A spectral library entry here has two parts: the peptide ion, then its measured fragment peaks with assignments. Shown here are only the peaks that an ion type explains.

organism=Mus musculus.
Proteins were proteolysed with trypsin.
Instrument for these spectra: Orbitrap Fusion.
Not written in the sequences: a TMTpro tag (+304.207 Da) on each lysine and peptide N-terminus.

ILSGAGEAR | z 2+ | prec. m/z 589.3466
112.087	52	Imm-R-NH3
158.093	128	y1-NH3
175.119	587	y1
187.072	97	internal GE
229.130	200	y2-NH3
246.157	999	y2
258.110	79	internal AGE
305.216	205	whole tag
390.305	236	a1
415.195	84	y4-NH3
418.300	406	b1
503.259	39	y5
531.385	209	b2
543.254	62	y6-NH3
560.282	94	y6
618.416	102	b3
630.286	123	y7-NH3
647.313	193	y7
675.439	257	b4
718.482	59	a5
743.371	52	y8-NH3
746.475	147	b5
760.397	423	y8
803.497	220	b6
904.545	78	a7
932.539	166	b7
Conf.: 99%

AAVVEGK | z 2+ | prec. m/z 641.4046
305.216	316	whole tag
348.258	186	a1
376.253	793	b1
419.296	124	a2
447.290	999	b2
451.322	174	y1
508.343	574	y2
518.364	220	a3
546.359	762	b3
619.376	83	y3-H2O
637.387	369	y3
645.428	547	b4
736.455	395	y4
746.475	66	a5
774.471	287	b5
835.524	146	y5
906.560	154	y6
Conf.: 99%

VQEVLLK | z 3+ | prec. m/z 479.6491
305.215	141	whole tag
376.289	126	a1
404.284	564	b1
451.321	685	y1
532.343	440	b2
564.405	441	y2
633.391	152	a3
661.385	999	b3
677.490	142	y3
732.459	126	a4
760.454	288	b4
873.539	59	b5
Conf.: 99%

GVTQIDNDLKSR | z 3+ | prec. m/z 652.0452
175.119	616	y1
230.114	150	internal TQ
262.152	226	y2
305.215	303	whole tag
362.237	546	b1
404.274	840	y4(2+)
433.311	402	a2
461.306	999	b2
518.809	867	y6(2+)
562.354	467	b3
662.418	171	a4
672.402	171	b4-H2O
690.413	677	b4
747.418	272	y10(2+)
803.497	222	b5
807.540	595	y4
918.525	530	b6
922.568	186	y5
1036.610	704	y6
1147.594	384	b8
1151.638	862	y7
1264.721	528	y8
1392.779	309	y9
1493.826	744	y10
Conf.: 99%